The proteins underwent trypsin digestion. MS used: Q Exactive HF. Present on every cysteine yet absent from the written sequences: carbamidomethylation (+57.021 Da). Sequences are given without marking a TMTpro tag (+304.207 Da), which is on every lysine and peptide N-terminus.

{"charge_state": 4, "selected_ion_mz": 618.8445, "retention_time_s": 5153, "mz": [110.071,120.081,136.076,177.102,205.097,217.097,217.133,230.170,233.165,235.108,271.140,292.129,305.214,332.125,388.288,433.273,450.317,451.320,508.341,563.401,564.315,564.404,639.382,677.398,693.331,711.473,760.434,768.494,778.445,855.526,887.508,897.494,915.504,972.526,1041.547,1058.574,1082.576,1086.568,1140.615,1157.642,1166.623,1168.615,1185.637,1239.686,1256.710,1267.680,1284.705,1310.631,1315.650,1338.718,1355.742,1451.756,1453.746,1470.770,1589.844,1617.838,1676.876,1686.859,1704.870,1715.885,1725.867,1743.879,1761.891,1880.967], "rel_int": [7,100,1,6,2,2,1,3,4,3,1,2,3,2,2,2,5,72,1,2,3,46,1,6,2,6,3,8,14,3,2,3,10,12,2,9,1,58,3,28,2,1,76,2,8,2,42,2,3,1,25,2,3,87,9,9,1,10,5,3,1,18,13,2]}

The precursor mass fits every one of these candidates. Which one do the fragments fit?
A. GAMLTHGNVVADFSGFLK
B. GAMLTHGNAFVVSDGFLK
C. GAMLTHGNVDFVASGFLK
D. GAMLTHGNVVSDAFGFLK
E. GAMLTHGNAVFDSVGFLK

Result: A, GAMLTHGNVVADFSGFLK. Count the b and y ions that match: 19 for A, 14 for B, 16 for C, 15 for D and 13 for E.

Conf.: confident
Fragment assignments:
110.071  Imm-H
120.081  Imm-F
177.102  int. GF-28
205.097  int. GF
217.097  int. FS-18
235.108  int. FS
271.140  int. GNV
292.129  int. FSG
305.214  intact tag
433.273  b2
451.320  y1
564.315  b3
564.404  y2
677.398  b4
711.473  y3
760.434  b5-18
768.494  y4
778.445  b5
855.526  y5
887.508  a6
897.494  b6-18
915.504  b6
972.526  b7
1058.574  a8
1086.568  b8
1157.642  a9
1168.615  b9-17
1185.637  b9
1256.710  a10
1267.680  b10-17
1284.705  b10
1338.718  b11-17
1355.742  b11
1453.746  b12-17
1470.770  b12
1589.844  a13
1617.838  b13
1676.876  a14
1686.859  b14-18
1704.870  b14
1743.879  b15-18
1761.891  b15